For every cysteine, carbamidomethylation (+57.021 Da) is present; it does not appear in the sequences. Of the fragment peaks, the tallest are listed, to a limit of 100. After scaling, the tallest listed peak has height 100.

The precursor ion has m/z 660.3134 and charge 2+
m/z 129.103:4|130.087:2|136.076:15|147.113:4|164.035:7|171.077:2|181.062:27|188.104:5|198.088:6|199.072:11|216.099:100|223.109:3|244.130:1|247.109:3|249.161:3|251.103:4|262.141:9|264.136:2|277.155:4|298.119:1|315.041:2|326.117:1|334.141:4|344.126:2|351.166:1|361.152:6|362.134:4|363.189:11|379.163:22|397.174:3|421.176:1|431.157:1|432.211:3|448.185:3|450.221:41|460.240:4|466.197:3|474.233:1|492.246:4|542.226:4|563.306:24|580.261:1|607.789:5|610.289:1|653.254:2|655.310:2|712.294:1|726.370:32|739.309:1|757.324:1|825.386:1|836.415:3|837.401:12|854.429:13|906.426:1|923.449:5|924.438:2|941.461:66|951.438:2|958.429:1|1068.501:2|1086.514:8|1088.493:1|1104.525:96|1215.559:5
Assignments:
- 129.103: y1-H2O
- 130.087: y1-NH3
- 136.076: Y immonium
- 147.113: y1
- 188.104: a2
- 198.088: b2-H2O
- 199.072: b2-NH3
- 216.099: b2
- 223.109: internal-YS-CO
- 244.130: y2-H2O
- 249.161: internal-YL-CO
- 251.103: internal-YS
- 262.141: y2
- 277.155: internal-YL
- 351.166: a3
- 361.152: b3-H2O
- 362.134: b3-NH3
- 363.189: y3
- 379.163: b3
- 432.211: y4-H2O
- 448.185: b4-H2O
- 450.221: y4
- 466.197: b4
- 492.246: internal-SQYL
- 542.226: internal-YSQY
- 563.306: y5
- 607.789: y10-H2O++
- 726.370: y6
- 739.309: b6-H2O
- 757.324: b6
- 836.415: y7-H2O
- 837.401: y7-NH3
- 854.429: y7
- 923.449: y8-H2O
- 924.438: y8-NH3
- 941.461: y8
- 1086.514: y9-H2O
- 1104.525: y9
- 1215.559: y10-NH3
What it could be: {"SQYSQYLSTDK": 0.99}
PTMs: none
Mass error: +6.2 ppm
Intensity explained: 87%
Observed mass: 1318.612 Da
Residues the ladder does not order: S1-Q2

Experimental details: The sample derives from Homo sapiens. Spectra were acquired by HCD fragmentation.